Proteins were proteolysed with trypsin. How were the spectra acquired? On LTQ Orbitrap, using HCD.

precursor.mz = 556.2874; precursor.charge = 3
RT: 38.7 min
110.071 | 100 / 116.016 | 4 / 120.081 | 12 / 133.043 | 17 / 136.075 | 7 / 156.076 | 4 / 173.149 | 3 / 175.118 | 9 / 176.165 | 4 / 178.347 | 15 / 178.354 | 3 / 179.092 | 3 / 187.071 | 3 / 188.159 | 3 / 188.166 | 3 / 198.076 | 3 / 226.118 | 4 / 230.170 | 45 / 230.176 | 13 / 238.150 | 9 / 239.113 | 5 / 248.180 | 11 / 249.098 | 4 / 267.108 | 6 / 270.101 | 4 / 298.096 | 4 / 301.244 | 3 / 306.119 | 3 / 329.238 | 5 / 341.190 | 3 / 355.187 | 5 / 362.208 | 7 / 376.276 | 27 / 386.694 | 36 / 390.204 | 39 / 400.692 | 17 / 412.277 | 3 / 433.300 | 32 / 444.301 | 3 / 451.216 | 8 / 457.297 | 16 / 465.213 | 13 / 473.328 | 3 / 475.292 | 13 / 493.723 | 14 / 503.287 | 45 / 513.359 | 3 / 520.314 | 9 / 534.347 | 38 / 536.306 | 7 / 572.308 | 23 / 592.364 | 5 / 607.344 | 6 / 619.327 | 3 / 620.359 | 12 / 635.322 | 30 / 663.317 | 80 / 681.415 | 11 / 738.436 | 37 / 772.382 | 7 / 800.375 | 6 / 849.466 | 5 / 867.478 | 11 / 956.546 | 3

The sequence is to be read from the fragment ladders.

The precursor's neutral mass is 1665.840 Da, given m/z 556.2874 and charge 3+.

y ladder, starting at 19.018 for water plus a proton, read from the C-terminus:
y1 376.276: +357.258 = K(+229.16)
y2 433.300: +57.024 = G
y3 534.347: +101.047 = T
y4 681.415: +147.068 = F
y5 738.436: +57.021 = G
y6 867.478: +129.042 = E
Last y ion to whole peptide (MH+): 799.37 = an unassigned stretch

b ions in order from the N-terminus, measured from a proton (1.007):
b1 390.204: +389.197 = C(+57.02) with the terminal +229.16
b2 503.287: +113.083 = L/I
b3 663.317: +160.030 = C(+57.02)
b4 800.375: +137.058 = H

Peptide matched to the spectrum: [TMT6plex]-C[Carbamidomethyl]IC[Carbamidomethyl]HEGFTGK[TMT6plex], computed mass 1665.837 Da. The mass differences alone cannot distinguish L from I.

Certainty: 0.99
Annotated peaks:
H immonium: 110.071
F immonium: 120.081
C(cam) immonium: 133.043
int EG: 187.071
intact tag: 230.170
int HE-CO: 239.113
int HE-H2O: 249.098
int HE: 267.108
int C[Carbamidomethyl]H-CO: 270.101
int C[Carbamidomethyl]H: 298.096
a_1: 362.208
y_1: 376.276
b_1: 390.204
b_4^2: 400.692
y_2: 433.300
b_5^2: 465.213
a_2: 475.292
b_6^2: 493.723
b_2: 503.287
y_3: 534.347
a_3: 635.322
b_3: 663.317
y_4: 681.415
y_5: 738.436
a_4: 772.382
b_4: 800.375
y_6-H2O: 849.466
y_6: 867.478